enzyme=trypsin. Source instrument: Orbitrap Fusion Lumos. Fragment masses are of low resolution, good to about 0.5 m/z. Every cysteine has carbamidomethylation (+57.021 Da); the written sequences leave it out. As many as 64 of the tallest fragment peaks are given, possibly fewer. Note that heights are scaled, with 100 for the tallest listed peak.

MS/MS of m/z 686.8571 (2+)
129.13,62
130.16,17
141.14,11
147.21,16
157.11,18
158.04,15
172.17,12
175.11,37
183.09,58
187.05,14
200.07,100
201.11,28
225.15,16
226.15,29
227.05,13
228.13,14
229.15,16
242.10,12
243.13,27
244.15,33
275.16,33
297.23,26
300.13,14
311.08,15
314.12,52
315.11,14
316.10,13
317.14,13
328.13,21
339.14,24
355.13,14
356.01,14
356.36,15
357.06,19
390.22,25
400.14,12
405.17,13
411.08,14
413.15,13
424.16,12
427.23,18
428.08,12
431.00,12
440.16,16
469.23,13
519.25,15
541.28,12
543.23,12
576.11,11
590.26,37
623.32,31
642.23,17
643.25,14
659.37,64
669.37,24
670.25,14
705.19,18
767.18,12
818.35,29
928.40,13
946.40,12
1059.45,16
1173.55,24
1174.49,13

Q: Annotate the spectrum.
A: y1 +K 147.21 | y2 +K 275.16 | y3 +D 390.22 | y4 +E 519.25 | y5 +A 590.26 | y6 +D 705.19 | y7 +L 818.35 | y8 +Q 946.40 | y9 +L 1059.45 | y10 +N 1173.55 | b2 +AQ 200.07 | b3 +N 314.12 | b4 +L 427.23 | y1-H2O 129.13 | y8-H2O 928.40 | b2-NH3 183.09 | a2 172.17 | y10 isotope 1174.49

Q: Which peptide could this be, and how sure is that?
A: AQNLQLDAEDKK 0.99

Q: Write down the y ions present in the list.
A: y1, y2, y3, y4, y5, y6, y7, y8, y9 and y10.

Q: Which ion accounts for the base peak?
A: m/z 200.07, ion b2, the first 2 residues (AQ), charge 1+.

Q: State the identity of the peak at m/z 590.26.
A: That peak, m/z 590.26, is y5: the last 5 residues (AEDKK), charge 1+.